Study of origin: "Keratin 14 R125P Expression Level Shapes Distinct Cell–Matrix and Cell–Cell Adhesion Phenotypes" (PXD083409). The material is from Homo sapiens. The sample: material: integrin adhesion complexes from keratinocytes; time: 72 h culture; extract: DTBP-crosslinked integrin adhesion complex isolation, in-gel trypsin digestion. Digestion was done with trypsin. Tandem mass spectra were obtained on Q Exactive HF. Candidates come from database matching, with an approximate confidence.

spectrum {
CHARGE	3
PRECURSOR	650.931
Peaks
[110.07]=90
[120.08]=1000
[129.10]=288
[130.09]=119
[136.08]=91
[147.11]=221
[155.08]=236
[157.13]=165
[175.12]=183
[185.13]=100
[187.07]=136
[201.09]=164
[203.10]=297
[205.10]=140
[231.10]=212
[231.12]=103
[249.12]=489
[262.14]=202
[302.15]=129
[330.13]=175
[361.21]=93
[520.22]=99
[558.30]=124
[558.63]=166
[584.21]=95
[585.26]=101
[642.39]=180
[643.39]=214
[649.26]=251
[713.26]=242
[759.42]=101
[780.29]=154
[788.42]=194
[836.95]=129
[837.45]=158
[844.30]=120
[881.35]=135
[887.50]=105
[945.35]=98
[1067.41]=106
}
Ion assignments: imm. F (120.08), y1 (175.12), a2 (203.10), b2 (231.10), int EAE (330.13), y4-CH4SO (520.22), y4 (584.21), y5-CH4SO (649.26), y5 (713.26), y6 (844.30), y7-CH4SO (881.35), y7 (945.35), y9-CH4SO (1067.41)
Candidate: TEAEELFGETMEM[Oxidation]M[Oxidation]DR (highly likely, 90%)
PTMs: oxidation on M13 and oxidation on M14
Formula: C78H123N19O33S3
Backbone bonds with an ion: 6 of 15
Source protein: Laminin subunit beta-3 (LAMB3, Q13751)
Taxon: Homo sapiens